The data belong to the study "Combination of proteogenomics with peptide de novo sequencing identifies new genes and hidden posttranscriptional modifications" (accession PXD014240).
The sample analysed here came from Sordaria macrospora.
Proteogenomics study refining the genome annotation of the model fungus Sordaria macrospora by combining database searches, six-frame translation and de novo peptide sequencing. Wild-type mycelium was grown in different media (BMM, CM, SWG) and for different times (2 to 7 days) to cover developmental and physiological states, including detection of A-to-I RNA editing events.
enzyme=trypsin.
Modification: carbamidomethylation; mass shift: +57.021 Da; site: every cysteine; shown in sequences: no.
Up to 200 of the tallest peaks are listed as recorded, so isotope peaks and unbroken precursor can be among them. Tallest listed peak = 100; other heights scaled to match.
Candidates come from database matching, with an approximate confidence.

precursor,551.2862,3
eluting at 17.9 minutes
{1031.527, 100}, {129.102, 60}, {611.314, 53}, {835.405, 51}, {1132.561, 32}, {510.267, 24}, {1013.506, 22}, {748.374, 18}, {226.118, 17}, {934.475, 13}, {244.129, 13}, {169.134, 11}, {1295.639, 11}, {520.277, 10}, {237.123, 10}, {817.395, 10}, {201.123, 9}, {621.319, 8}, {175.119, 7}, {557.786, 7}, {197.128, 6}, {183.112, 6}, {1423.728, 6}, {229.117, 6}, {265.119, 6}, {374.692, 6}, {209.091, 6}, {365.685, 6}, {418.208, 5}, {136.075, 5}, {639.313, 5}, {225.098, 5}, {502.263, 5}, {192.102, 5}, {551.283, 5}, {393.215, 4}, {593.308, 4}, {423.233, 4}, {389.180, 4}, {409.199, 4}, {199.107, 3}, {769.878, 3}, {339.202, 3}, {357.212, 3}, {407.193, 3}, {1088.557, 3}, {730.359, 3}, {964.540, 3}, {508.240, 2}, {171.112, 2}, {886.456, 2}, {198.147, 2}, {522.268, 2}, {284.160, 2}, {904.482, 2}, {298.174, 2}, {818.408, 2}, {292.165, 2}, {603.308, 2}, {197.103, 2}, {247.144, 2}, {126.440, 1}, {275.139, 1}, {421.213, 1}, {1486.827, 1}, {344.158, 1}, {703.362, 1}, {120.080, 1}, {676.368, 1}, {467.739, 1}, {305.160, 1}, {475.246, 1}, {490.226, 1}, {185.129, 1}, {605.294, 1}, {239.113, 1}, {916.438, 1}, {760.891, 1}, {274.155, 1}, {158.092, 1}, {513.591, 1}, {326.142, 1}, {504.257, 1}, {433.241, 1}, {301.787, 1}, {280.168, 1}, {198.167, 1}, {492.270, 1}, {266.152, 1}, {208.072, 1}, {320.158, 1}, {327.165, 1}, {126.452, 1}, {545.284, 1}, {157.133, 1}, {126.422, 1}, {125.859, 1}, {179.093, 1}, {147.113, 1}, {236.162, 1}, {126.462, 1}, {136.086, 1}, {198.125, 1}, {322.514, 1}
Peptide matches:
  MPFTRPSSSSRRSR (confidence 90%)
Modifications: none
Precursor mass error: -0.3 ppm
Matched intensity: 10%
Bonds covered: 6 of 13
From protein: Uncharacterized protein (SMACR_08003, A0A8S8ZJJ6)
Residues: 1-14
Protein's organism: Sordaria macrospora
Order not shown by the fragments: F3-R5, S8-S13
Peak annotations:
* 120.080 = immonium F
* 158.092 = y1-NH3
* 175.119 = y1
* 365.685 = b6++
* 409.199 = b7++
* 475.246 = y12+++
* 510.267 = y9++
* 545.284 = precursor-H2O+++
* 551.283 = precursor+++
* 703.362 = y12-H2O++
* 730.359 = b6
* 760.891 = y13++
* 817.395 = b7
* 1423.728 = y12